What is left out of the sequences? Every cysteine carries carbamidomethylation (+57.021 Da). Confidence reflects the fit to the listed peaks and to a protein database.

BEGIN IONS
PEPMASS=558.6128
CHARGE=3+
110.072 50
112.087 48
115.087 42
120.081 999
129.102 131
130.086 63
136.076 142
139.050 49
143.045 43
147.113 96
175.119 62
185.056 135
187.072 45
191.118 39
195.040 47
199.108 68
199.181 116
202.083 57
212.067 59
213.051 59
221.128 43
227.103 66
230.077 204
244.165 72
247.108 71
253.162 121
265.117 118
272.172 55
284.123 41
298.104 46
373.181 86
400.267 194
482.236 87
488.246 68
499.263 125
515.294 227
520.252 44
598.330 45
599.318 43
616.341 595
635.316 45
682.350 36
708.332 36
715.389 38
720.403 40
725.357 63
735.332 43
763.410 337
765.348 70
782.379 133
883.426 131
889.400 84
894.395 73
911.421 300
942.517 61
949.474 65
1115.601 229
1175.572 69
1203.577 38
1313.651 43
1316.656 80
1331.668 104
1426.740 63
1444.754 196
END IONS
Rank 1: DNLRPEGEFTDRPK
Certainty: 0.99
Modified residues: none; Chemical formula: C71H112N22O25; Bond coverage: 11 of 13; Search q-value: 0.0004; Neutral mass: 1672.817 Da; Residues the ladder does not order: D1-N2, P5-E6
Ion assignments: 147.113 y1 | 244.165 y2 | 400.267 y3 | 515.294 y4 | 616.341 y5 | 763.410 y6 | 949.474 y8 | 1175.572 y10 | 1331.668 y11 | 1444.754 y12 | 230.077 b2 | 499.263 b4 | 725.357 b6 | 782.379 b7 | 911.421 b8 | 129.102 y1-H2O | 130.086 y1-NH3 | 598.330 y5-H2O | 599.318 y5-NH3 | 1313.651 y11-H2O | 1426.740 y12-H2O | 212.067 b2-H2O | 213.051 b2-NH3 | 482.236 b4-NH3 | 708.332 b6-NH3 | 765.348 b7-NH3 | 894.395 b8-NH3 | 202.083 a2 | 883.426 a8 | 187.072 int. EG | 199.108 int. PE-CO | 227.103 int. PE | 284.123 int. PEG | 373.181 int. TDR | 520.252 int. FTDR | 112.087 imm. R-NH3 | 120.081 imm. F

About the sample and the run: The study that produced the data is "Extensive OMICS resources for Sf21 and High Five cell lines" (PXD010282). Organisms in this study: Spodoptera frugiperda and Trichoplusia ni. Experimental condition: strain: Sf21; material: cells; extract: tryptic peptides, high pH reversed-phase prefractionated; method: MaxQuant Andromeda peak list, HCD FTMS. The digest was prepared with trypsin. Fragments with a clear isotope pattern were recalculated as singly charged ions.